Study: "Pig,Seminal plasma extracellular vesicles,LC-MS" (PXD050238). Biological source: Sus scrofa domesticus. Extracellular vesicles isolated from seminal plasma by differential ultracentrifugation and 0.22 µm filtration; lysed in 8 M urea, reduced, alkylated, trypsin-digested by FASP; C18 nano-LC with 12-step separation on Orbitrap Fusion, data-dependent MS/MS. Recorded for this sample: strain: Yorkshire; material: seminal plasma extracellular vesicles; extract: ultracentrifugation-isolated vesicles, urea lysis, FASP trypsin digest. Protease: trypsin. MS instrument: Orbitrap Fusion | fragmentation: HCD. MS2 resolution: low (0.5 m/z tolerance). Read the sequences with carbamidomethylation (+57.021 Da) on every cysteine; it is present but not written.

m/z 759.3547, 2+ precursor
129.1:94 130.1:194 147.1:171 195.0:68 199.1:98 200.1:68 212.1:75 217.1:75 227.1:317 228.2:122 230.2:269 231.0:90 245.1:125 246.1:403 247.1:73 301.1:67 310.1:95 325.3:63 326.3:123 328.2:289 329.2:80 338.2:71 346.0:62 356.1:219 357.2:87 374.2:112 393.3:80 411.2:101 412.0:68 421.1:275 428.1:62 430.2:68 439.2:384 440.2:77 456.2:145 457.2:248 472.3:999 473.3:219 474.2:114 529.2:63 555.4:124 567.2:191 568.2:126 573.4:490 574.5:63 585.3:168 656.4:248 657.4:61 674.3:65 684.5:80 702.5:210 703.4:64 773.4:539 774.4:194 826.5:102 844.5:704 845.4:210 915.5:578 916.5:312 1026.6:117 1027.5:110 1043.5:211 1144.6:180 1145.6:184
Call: EN[Deamidated]ETQAAAETPEVK
How sure: 95%
Modifications: deamidation on N2; Chemical formula: C62H100N16O28; Error: +3.7 ppm; From protein: Brain abundant membrane attached signal protein 1 (BASP1, A0A8D0PSH7); Protein positions: 39-52; Observed mass: 1516.695 Da
Interpreted peaks: 129.1 -> y1-H2O+, 130.1 -> y1-NH3+, 147.1 -> y1+, 217.1 -> a2+, 227.1 -> b2-H2O+, 245.1 -> b2+, 246.1 -> y2+, 346.0 -> a3+, 356.1 -> b3-H2O+, 374.2 -> b3+, 457.2 -> b4-H2O+, 472.3 -> y4+, 473.3 -> y4+ iso1, 555.4 -> y5-H2O+, 573.4 -> y5+, 574.5 -> y5+ iso1, 585.3 -> b5-H2O+, 656.4 -> b6-H2O+, 674.3 -> b6+, 702.5 -> y6+, 703.4 -> y6+ iso1, 773.4 -> y7+, 774.4 -> y7+ iso1, 844.5 -> y8+, 845.4 -> y8+ iso1, 915.5 -> y9+, 916.5 -> y9+ iso1, 1026.6 -> y10-NH3+, 1043.5 -> y10+, 1144.6 -> y11+